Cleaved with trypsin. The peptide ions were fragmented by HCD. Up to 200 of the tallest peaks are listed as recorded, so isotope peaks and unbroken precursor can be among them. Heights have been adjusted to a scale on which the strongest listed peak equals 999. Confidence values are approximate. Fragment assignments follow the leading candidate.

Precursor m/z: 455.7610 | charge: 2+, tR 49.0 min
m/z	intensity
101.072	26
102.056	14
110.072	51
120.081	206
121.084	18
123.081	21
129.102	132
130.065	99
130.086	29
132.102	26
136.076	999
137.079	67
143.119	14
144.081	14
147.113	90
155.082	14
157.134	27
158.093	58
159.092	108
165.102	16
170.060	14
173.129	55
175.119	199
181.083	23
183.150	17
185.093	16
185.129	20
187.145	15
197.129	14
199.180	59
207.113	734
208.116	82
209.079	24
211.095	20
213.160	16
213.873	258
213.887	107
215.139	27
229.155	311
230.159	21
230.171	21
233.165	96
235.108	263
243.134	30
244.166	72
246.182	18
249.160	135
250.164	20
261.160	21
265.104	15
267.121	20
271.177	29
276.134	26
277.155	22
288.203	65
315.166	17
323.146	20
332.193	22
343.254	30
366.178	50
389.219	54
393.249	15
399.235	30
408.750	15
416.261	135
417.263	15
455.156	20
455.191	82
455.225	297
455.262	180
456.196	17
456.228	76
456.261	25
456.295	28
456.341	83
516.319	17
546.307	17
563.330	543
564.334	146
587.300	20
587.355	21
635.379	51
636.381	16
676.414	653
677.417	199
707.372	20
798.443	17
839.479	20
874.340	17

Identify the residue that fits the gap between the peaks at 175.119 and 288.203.
Spacing 113.084 -> leucine or isoleucine (L/I), residue mass 113.084.

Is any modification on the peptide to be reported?
No reportable modification.

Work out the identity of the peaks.
y1 175.119
y2 288.203
y3 416.261
y4 563.330
y5 676.414
y6 839.479
b2 235.108
y1-NH3 158.093
y2-NH3 271.177
y3-NH3 399.235
y4-NH3 546.307
a2 207.113
LF-CO internal 233.165
YL-CO internal 249.160
LF internal 261.160
FQ internal 276.134
YL internal 277.155
LFQ internal 389.219
immonium Q 101.072
immonium F 120.081
immonium Y 136.076
immonium F isotope 121.084
immonium Y isotope 137.079
a2 isotope 208.116
YL-CO internal isotope 250.164
y3 isotope 417.263
y4 isotope 564.334
y5 isotope 677.417

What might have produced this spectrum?
AYLFQLR 99%

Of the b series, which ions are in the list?
b2.

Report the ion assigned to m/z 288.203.
What appears at m/z 288.203 is y2, namely the last 2 residues (LR), charge 1+.

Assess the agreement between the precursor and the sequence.
theoretical_mz=455.7609; error=+0.2 ppm.

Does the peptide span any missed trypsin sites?
No missed sites.